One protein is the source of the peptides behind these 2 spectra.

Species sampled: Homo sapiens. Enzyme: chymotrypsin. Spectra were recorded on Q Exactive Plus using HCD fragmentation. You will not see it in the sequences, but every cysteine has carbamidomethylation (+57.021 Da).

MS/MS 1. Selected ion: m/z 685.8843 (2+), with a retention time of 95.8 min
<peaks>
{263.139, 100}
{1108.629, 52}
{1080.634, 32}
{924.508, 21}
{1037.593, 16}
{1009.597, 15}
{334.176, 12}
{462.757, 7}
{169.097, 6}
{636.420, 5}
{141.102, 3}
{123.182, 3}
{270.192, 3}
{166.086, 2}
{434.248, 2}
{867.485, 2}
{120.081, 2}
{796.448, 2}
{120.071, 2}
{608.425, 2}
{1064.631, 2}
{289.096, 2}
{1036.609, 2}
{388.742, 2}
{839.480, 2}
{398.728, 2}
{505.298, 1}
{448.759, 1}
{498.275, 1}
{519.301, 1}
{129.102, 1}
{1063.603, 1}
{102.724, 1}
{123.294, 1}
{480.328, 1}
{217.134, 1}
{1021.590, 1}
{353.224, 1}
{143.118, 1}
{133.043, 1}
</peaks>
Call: RLPLGVCAGIAPF (prob. 0.99)
Labelled peaks:
y1 166.086
y2 263.139
y3 334.176
b2 270.192
b4 480.328
b6 636.420
b7 796.448
b7²⁺ 398.728
b8 867.485
b8²⁺ 434.248
b9 924.508
b9²⁺ 462.757
b10 1037.593
b10²⁺ 519.301
b11 1108.629
a6 608.425
a10 1009.597
a11 1080.634
internal AP-CO 141.102
internal AP 169.097
internal CAG 289.096
imm F 120.081
imm C(cam) 133.043

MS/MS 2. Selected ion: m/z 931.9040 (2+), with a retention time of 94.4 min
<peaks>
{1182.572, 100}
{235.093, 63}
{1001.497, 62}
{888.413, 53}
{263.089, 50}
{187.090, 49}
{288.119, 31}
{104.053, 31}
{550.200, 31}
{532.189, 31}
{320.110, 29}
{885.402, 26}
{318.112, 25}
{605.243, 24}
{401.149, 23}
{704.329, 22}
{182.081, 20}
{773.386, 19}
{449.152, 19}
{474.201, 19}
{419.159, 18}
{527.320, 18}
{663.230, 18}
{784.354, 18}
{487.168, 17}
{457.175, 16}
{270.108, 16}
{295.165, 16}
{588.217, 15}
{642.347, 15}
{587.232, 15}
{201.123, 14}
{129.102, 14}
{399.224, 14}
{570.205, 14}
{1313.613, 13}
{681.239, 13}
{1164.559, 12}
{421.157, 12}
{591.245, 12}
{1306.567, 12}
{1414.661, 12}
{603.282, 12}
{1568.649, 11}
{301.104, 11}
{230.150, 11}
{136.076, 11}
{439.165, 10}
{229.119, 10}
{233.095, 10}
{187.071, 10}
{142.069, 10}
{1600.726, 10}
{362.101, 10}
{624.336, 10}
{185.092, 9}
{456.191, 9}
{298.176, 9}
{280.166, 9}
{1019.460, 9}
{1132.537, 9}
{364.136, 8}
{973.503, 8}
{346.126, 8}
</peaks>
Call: MMGETMPSITKDMDLY (prob. 0.99)
Labelled peaks:
y1 182.081
y2 295.165
y6 784.354
y7 885.402
y10 1182.572
y11 1313.613
y12 1414.661
y14 1600.726
b2 263.089
b3 320.110
b4 449.152
b5 550.200
b6 681.239
b14 1568.649
y10-H2O 1164.559
b5-H2O 532.189
b6-H2O 663.230
a2 235.093
a4 421.157
internal PS 185.092
internal GE 187.071
internal SI 201.123
internal DL 229.119
internal TK 230.150
internal TM 233.095
internal GET-H2O 270.108
internal PSI-H2O 280.166
internal GET 288.119
internal PSI 298.176
internal MGE 318.112
internal DMD 362.101
internal PSIT 399.224
internal MGET 419.159
internal PSITK 527.320
internal PSITKD 642.347
imm M 104.053
imm Y 136.076

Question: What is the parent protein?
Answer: Methylmalonate-semialdehyde/malonate-semialdehyde dehydrogenase [acylating], mitochondrial (ALDH6A1, Q02252).

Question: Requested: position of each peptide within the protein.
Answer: MMGETMPSITKDMDLY (155-170), RLPLGVCAGIAPF (173-185).

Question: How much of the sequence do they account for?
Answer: Covered residues: 29/535 (5%).